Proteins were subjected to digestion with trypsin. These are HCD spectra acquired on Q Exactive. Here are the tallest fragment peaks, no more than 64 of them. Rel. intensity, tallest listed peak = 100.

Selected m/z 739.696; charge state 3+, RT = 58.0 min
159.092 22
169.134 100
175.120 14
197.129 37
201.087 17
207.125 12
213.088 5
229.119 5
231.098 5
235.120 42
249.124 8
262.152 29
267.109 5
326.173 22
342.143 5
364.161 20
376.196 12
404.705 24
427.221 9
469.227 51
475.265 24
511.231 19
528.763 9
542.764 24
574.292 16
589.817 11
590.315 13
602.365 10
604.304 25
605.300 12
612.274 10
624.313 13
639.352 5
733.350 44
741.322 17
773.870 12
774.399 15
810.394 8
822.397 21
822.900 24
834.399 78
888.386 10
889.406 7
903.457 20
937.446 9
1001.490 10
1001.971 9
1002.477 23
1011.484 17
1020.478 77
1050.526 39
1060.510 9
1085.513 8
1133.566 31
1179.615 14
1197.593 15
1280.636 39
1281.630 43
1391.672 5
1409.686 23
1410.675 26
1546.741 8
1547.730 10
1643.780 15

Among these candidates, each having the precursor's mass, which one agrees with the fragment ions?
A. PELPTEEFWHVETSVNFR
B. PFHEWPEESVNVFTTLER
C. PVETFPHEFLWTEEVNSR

C, namely PVETFPHEFLWTEEVNSR. Matching the b and y ions to the spectrum gives 2 for A, 3 for B and 25 for C.

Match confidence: 0.99
Annotated peaks:
| m/z | ion |
|---|---|
| 175.120 | y(1) +R |
| 262.152 | y(2) +S |
| 376.196 | y(3) +N |
| 475.265 | y(4) +V |
| 604.304 | y(5) +E |
| 733.350 | y(6) +E |
| 834.399 | y(7) +T |
| 1020.478 | y(8) +W |
| 1133.566 | y(9) +L |
| 1280.636 | y(10) +F |
| 1409.686 | y(11) +E |
| 1546.741 | y(12) +H |
| 773.870 | y(12)++ |
| 1643.780 | y(13) +P |
| 822.397 | y(13)++ |
| 1060.510 | y(17)++ |
| 197.129 | b(2) +PV |
| 326.173 | b(3) +E |
| 427.221 | b(4) +T |
| 574.292 | b(5) +F |
| 404.705 | b(7)++ +PH |
| 937.446 | b(8) +E |
| 469.227 | b(8)++ |
| 542.764 | b(9)++ +F |
| 1197.593 | b(10) +L |
| 1002.477 | y(8)-H2O |
| 1391.672 | y(11)-H2O |
| 1001.971 | y(16)-H2O++ |
| 169.134 | a(2) |
| 207.125 | int. PH-CO |
| 213.088 | int. ET-H2O |
| 229.119 | int. VE |
| 231.098 | int. ET |
| 235.120 | int. PH |
| 249.124 | int. TF |
| 267.109 | int. HE |
| 364.161 | int. PHE |
| 511.231 | int. FPHE |
| 624.313 | int. PHEFL |
| 810.394 | int. PHEFLW |
| 159.092 | immonium W |
| 822.900 | y(13)++ isotope |
| 1281.630 | y(10) isotope |